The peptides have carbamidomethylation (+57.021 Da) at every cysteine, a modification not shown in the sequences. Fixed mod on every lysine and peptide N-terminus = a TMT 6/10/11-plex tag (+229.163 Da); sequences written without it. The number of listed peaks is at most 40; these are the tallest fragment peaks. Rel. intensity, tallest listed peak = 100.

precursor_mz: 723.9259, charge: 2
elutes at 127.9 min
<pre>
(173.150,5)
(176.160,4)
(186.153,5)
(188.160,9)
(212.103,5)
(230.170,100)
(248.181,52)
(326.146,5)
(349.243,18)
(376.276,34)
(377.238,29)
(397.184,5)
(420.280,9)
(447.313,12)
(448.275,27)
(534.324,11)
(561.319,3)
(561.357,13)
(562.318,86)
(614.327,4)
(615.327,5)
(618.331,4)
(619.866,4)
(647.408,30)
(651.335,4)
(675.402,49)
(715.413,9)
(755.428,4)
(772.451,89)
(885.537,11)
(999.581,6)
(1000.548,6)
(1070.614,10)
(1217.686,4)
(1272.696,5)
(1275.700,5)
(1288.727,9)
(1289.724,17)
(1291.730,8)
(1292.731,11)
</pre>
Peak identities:
  376.276 y1 +K
  447.313 y2 +A
  561.357 y3 +N
  885.537 y6 +LPN
  999.581 y7 +N
  1070.614 y8 +A
  377.238 b1 +F
  448.275 b2 +A
  562.318 b3 +N
  675.402 b4 +L
  772.451 b5 +P
  1000.548 b7 +NN
  755.428 b5-NH3
  349.243 a1
  420.280 a2
  534.324 a3
  647.408 a4
  715.413 parent-NH3²⁺
  212.103 int. PN
  326.146 int. PNN
  397.184 int. PNNA
  230.170 whole tag
Sequences that fit:
1. FANLPNNAK (high)
Theoretical neutral mass: 1445.8396 Da
Precursor error: -1.7 ppm
Share of listed intensity explained: 79%
Backbone bonds with an ion: 8 of 8
Source protein: Tether containing UBX domain for GLUT4 (ASPSCR1, Q9BZE9)
Protein positions: 67-75

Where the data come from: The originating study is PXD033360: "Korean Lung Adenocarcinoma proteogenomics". Biological source: Homo sapiens. Sample details: material: lung tissue; clinical group: never-smoker lung adenocarcinoma without EGFR or ALK alteration; extract: tryptic peptides, high-pH reversed-phase fraction, global proteome; fraction: 19. Digestion protease: trypsin. Note that the data were acquired on Q Exactive with HCD fragmentation.